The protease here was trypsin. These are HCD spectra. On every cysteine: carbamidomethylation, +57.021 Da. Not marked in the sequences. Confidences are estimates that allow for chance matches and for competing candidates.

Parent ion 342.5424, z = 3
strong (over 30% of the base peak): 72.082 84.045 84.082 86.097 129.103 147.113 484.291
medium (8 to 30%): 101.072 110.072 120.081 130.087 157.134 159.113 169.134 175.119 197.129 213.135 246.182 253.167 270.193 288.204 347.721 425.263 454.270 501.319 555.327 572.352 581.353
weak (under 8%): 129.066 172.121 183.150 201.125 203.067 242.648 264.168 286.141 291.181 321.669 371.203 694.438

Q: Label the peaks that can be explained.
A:
mz,ion
147.113,y1
246.182,y2
172.121,y3^2+
270.193,b2
484.291,b4
242.648,b4^2+
555.327,b5
129.103,y1-H2O
130.087,y1-NH3
454.270,y4-NH3
253.167,b2-NH3
286.141,VDA internal
371.203,RVD internal
72.082,imm. V
84.045,imm. Q-NH3
84.082,imm. K-NH3
86.097,imm. L/I
101.072,imm. Q

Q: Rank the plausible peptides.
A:
* IRVDAQPVK (0.99)

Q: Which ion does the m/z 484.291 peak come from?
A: At m/z 484.291 the ion is b4, which denotes the first 4 residues (IRVD), charge 1+.